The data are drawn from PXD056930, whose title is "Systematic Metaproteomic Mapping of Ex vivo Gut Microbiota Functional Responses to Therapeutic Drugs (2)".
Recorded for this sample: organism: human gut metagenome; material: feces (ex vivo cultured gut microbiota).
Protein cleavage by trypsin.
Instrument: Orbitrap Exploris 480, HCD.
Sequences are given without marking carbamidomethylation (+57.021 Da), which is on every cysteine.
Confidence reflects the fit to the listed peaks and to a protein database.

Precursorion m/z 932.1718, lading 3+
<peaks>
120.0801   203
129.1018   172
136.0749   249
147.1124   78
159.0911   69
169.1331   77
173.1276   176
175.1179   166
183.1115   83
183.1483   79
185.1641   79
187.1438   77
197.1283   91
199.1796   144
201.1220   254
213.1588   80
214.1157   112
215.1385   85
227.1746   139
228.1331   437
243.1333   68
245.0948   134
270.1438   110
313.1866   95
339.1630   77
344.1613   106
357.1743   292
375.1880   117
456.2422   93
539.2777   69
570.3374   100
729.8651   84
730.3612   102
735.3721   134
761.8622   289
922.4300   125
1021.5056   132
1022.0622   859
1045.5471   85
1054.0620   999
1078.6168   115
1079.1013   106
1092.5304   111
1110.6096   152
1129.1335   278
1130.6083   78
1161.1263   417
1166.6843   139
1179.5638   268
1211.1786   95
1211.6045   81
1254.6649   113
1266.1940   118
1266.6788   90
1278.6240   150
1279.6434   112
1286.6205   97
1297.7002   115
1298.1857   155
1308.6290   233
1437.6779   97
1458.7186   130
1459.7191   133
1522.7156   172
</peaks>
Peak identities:
120.0801 → immonium F
173.1276 → a2
175.1179 → y1
183.1115 → b2-H2O
201.1220 → b2
270.1438 → b3-H2O
357.1743 → b4-H2O
375.1880 → b4
456.2422 → b5-H2O
1022.0622 → y19-CH4SO++
1045.5471 → y19-NH3++
1054.0620 → y19++
1110.6096 → y20++
1129.1335 → y21-CH4SO++
1161.1263 → y21++
1297.7002 → y24++
First choice: VTSSVTLPSLVSTIRPGTEVTM(ox)TVFR, 0.60; alternatively none of these, 0.40
Observed mass: 2793.494 Da